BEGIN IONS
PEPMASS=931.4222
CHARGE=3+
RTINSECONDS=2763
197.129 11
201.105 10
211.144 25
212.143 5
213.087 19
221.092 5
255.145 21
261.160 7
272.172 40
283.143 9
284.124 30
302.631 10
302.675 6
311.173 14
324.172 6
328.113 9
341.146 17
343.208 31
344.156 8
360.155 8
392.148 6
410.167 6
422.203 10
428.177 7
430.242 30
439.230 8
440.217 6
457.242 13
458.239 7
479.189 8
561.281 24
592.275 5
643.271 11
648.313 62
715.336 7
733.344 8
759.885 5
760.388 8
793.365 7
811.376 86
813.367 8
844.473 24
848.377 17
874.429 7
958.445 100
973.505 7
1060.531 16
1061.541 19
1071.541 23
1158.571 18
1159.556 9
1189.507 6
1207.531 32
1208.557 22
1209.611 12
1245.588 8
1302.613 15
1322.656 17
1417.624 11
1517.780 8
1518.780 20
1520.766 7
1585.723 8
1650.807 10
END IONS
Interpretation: GTGQLFEDPDFPADGSSLFYSMSAPR (0.99)
Mods: none
Explained intensity: 67%
Bonds covered: 17 of 25
Source protein: Calpain A (EmuJ_000911200, A0A068Y9K5)
Position in protein: 112-137
Taxon: Echinococcus multilocularis
Observed mass: 2791.245 Da
Order taken from the database: G1-Q4, F6-E7, P9-F11, P12-A13, P25-R26
Labelled peaks: 213.087 -> internal DP, 255.145 -> y2-NH3, 261.160 -> internal LF, 272.172 -> y2, 284.124 -> internal PAD, 328.113 -> internal DPD, 341.146 -> internal PADG, 343.208 -> y3, 344.156 -> b4, 360.155 -> internal PDF, 428.177 -> internal PADGS, 430.242 -> y4, 439.230 -> b5-H2O, 440.217 -> b5-NH3, 457.242 -> b5, 561.281 -> y5, 643.271 -> internal PDFPAD, 648.313 -> y6, 715.336 -> b7-H2O, 733.344 -> b7, 793.365 -> y15++, 811.376 -> y7, 848.377 -> b8, 958.445 -> y8, 1071.541 -> y9, 1158.571 -> y10, 1189.507 -> b11-H2O, 1207.531 -> b11, 1245.588 -> y11, 1302.613 -> y12, 1417.624 -> y13, 1585.723 -> y15

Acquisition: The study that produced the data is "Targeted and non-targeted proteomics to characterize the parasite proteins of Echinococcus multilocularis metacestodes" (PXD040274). Derived from Echinococcus multilocularis. Recorded for this sample: material: metacestode vesicle tissue; method: nanoLC C18, Q Exactive, data-dependent label-free. Proteins were subjected to digestion with trypsin. The data were collected using HCD fragmentation.